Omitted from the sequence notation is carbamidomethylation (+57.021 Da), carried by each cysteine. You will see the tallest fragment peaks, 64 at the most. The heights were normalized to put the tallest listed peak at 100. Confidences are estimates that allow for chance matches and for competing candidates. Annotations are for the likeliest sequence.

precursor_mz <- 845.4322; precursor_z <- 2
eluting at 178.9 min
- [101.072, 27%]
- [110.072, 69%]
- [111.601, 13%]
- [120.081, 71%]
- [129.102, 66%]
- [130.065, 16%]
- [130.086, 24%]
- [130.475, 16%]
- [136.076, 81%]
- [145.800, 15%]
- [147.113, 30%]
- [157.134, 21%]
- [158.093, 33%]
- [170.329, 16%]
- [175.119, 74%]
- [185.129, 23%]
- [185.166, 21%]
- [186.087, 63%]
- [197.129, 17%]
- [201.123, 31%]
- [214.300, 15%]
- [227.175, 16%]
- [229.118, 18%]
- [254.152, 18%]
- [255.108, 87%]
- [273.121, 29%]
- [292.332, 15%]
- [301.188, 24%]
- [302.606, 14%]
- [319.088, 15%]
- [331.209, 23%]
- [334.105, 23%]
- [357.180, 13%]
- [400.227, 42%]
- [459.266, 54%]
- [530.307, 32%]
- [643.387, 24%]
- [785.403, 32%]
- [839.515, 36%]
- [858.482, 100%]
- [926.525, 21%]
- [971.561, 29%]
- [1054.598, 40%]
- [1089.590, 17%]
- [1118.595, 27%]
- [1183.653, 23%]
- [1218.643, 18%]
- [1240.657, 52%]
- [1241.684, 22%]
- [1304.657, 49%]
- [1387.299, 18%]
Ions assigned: y1 +R = 175.119; y3 +GV = 331.209; y5 +GA = 459.266; y6 +A = 530.307; y7 +L = 643.387; y9 +SQ = 858.482; y10 +I = 971.561; y11 +M[Oxidation] = 1118.595; y13 +GE = 1304.657; b2 +NA = 186.087; b3 +S = 273.121; y11-CH4SO = 1054.598; y13-CH4SO = 1240.657; b3-H2O = 255.108; a2 = 158.093; internal-GEM[Oxidation] = 334.105; imm. Q = 101.072
Candidate peptides:
1. NASLGEM[Oxidation]ISQLAGAGVR, probability 99%
Molecular formula: C69H120N22O25S; Precursor error: -1.0 ppm; Bond coverage: 11 of 16; From protein: Phosphoenolpyruvate synthase (ppsA, A0ABR4RGW5); Residues: 22-38; Residues whose order the peaks leave open: N1-A2, G5-E6, S9-Q10, G13-A14, G15-V16

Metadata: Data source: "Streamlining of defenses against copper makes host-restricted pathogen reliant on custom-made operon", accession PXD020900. Sample organism: Bordetella bronchiseptica. enzyme=trypsin. The spectra were recorded on Q Exactive.